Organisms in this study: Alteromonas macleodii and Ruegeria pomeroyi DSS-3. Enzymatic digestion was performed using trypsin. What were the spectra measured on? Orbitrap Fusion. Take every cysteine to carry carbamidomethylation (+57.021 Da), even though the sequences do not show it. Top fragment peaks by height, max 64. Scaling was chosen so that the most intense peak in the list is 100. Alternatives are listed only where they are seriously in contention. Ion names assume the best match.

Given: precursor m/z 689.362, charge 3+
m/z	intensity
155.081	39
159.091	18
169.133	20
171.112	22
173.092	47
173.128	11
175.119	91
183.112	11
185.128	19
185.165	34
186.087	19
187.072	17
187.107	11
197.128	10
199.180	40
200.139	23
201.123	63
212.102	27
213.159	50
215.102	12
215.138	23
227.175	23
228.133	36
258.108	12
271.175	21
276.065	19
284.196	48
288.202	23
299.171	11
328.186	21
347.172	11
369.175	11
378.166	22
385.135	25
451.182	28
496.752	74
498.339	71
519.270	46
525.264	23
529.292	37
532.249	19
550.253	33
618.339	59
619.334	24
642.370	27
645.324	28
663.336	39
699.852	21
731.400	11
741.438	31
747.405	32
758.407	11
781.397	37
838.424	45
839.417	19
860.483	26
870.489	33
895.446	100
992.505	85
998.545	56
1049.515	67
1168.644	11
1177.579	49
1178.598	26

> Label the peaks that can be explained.
| m/z | ion |
|---|---|
| 175.119 | y1 |
| 288.202 | y2 |
| 519.270 | y4 |
| 618.339 | y5 |
| 781.397 | y6 |
| 838.424 | y7 |
| 895.446 | y8 |
| 992.505 | y9 |
| 496.752 | y9 2+ |
| 1049.515 | y10 |
| 525.264 | y10 2+ |
| 1177.579 | y12 |
| 173.092 | b2 |
| 451.182 | b4 |
| 550.253 | b5 |
| 663.336 | b6 |
| 271.175 | y2-NH3 |
| 155.081 | b2-H2O |
| 645.324 | b6-H2O |
| 758.407 | b7-H2O |
| 171.112 | internal IG |
| 185.128 | internal AI |
| 185.165 | internal VI-CO |
| 186.087 | internal GAG |
| 187.107 | internal DV-CO |
| 199.180 | internal II-CO |
| 212.102 | internal GPG |
| 213.159 | internal VI |
| 215.102 | internal DV |
| 227.175 | internal II |
| 284.196 | internal IIG |
| 299.171 | internal IGAG |
| 328.186 | internal DVI |
| 378.166 | internal YDV |

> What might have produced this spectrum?
1. ATYDVIIIGAGPGGYVCAIR (confidence 99%)

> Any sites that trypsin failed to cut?
No site was missed.

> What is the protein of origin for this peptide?
Dihydrolipoyl dehydrogenase (lpdA, Q5LXD1, Ruegeria pomeroyi), residues 2 to 21.

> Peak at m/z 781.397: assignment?
The ion at m/z 781.397 is y6, corresponding to the last 6 residues (YVCAIR), charge 1+.

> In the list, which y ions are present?
y1, y2, y4, y5, y6, y7, y8, y9, y10 and y12.